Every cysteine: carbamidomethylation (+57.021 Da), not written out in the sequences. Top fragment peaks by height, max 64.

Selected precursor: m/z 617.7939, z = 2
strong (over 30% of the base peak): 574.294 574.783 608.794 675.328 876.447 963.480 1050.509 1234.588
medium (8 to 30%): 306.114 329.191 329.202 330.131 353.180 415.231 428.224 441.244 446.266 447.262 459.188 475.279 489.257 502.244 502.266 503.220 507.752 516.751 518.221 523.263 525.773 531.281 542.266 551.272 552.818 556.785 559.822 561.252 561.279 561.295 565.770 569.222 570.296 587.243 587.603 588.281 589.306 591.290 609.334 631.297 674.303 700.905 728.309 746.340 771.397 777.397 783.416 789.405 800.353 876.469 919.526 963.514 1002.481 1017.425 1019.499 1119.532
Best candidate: SPSSSLDDVEAK [99%]
PTMs: none
Elemental formula: C50H83N13O23
Intensity explained: 43%
Cleavages seen: 8 of 11
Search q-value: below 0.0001
Peak identities:
y3-H2O	329.191
int(DDV)	330.131
y4	446.266
y10-H2O(2+)	516.751
y5	561.295
y11-NH3(2+)	565.770
y11(2+)	574.294
precursor-H2O(2+)	608.794
b7	674.303
y7-H2O	771.397
y7	789.405
y8	876.447
y9	963.480
b10	1017.425
y10	1050.509
precursor	1234.588

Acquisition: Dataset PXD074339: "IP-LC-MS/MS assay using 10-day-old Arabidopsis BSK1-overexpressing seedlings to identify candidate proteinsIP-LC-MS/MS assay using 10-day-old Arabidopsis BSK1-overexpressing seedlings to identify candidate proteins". Derived from Arabidopsis thaliana. Seedling proteins extracted in sucrose/Tris buffer, anti-GFP magnetic bead immunoprecipitation, DTT reduction, iodoacetamide alkylation, trypsin digestion; Easy-nLC 1200 coupled to timsTOF Pro LC-MS/MS. The sample: material: seedlings; time: 10 days; extract: anti-GFP immunoprecipitation. Cleavage enzyme: trypsin. For these measurements the instrument was timsTOF Pro and fragmentation was done by CID.